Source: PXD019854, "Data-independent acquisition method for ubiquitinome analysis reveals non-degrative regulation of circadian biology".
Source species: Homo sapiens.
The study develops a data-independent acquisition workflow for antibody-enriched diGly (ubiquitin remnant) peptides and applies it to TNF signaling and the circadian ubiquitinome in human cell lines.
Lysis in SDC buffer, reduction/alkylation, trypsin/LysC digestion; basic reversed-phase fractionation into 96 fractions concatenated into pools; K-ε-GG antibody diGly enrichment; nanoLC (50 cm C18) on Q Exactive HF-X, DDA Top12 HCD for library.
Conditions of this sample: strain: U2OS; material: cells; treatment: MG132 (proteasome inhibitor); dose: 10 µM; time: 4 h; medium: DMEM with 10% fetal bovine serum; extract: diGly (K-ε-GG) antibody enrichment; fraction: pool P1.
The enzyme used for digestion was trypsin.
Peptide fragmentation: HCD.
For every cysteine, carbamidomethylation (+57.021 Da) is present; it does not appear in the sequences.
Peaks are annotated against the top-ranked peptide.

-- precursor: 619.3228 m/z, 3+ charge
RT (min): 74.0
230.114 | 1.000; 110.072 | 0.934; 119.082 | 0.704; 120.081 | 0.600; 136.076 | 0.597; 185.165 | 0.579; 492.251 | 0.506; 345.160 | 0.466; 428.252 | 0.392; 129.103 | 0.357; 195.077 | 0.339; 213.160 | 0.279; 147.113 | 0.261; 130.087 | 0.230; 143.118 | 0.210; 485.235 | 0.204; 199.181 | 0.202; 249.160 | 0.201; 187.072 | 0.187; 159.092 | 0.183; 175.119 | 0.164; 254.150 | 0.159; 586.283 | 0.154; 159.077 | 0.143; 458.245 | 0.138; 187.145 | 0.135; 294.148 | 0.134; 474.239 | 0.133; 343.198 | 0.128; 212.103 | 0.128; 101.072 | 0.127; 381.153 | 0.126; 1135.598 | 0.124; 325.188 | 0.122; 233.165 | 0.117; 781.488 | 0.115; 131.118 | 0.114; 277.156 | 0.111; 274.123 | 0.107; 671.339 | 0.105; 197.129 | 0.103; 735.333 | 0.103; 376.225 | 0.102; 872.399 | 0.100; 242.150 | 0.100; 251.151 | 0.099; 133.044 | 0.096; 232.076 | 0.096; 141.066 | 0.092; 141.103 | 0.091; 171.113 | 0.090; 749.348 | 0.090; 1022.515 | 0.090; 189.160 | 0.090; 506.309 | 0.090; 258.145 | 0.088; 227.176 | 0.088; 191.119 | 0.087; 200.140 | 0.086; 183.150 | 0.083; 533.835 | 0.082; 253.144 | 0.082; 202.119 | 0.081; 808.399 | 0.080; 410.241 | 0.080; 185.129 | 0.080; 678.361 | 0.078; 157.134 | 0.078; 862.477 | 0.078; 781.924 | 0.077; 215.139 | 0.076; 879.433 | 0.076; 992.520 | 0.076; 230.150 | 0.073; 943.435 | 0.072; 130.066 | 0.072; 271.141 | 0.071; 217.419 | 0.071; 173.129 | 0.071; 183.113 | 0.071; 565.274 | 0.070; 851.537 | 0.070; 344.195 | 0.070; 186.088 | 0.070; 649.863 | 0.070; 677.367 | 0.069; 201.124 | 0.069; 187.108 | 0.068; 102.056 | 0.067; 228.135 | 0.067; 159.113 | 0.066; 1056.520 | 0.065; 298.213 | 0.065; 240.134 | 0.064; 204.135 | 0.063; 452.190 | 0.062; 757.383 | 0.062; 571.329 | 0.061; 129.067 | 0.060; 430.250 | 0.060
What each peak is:
* 147.113 = y1
* 294.148 = y2
* 492.251 = y4
* 735.333 = y7
* 872.399 = y8
* 943.435 = y9
* 1056.520 = y10
* 677.367 = y13^2+
* 757.383 = y14^2+
* 230.114 = b2
* 343.198 = b3
* 129.103 = y1-H2O
* 130.087 = y1-NH3
* 230.150 = y2-CH4SO
* 428.252 = y4-CH4SO
* 474.239 = y4-H2O
* 671.339 = y7-CH4SO
* 808.399 = y8-CH4SO
* 879.433 = y9-CH4SO
* 992.520 = y10-CH4SO
* 212.103 = b2-H2O
* 325.188 = b3-H2O
* 202.119 = a2
* 298.213 = int ALL
* 345.160 = int LCA
* 381.153 = int HGAD
* 458.245 = int LCAL
* 101.072 = immonium Q
* 110.072 = immonium H
* 133.044 = immonium C(cam)
First choice: TQLCALLLAHGADPTM(+15.99)K, probability 90%
PTMs: oxidation on M16 | Monoisotopic mass: 1854.9332 Da | Precursor error: +7.2 ppm | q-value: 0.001 | From protein: Poly [ADP-ribose] polymerase tankyrase-1 (TNKS, O95271) | Protein positions: 916-932 | Measured neutral mass: 1854.947 Da | Residues the ladder does not order: T1-Q2, A5-L7, G11-D13, P14-T15